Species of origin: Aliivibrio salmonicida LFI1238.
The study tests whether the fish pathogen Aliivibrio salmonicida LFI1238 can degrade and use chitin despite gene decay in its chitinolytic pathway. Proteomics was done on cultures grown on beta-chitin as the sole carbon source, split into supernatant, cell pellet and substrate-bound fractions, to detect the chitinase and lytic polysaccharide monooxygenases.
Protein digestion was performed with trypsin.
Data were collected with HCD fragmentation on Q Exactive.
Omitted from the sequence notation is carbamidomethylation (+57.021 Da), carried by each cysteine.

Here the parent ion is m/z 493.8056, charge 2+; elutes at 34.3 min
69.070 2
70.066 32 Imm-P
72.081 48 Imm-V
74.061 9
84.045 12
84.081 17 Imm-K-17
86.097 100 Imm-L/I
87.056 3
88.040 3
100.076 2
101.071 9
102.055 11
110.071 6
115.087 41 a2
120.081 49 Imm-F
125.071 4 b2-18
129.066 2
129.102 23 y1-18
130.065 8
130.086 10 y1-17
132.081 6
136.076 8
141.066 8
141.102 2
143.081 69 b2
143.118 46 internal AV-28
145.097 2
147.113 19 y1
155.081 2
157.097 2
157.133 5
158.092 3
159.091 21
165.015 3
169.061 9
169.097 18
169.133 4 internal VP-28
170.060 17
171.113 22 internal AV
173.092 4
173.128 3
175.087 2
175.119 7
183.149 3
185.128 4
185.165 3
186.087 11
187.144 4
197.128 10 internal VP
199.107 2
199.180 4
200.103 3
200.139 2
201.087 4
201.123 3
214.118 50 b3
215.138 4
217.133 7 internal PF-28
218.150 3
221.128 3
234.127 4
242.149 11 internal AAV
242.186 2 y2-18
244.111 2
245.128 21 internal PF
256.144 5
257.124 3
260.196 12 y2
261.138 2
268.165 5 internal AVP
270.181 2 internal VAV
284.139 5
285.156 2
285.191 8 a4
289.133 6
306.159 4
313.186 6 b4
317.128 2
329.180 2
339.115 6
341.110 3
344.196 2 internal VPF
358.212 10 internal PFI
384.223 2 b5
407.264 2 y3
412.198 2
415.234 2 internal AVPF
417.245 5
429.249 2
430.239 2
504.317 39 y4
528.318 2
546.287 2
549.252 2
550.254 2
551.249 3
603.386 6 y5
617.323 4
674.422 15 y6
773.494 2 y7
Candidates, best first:
1. AAAVAVPFIK (confidence 99%)
Formula: C48H79N11O11; Theoretical neutral mass: 985.5961 Da; Matched intensity: 69%; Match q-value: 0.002; Protein's organism: Aliivibrio salmonicida; Peptide ends: one end was not made by the enzyme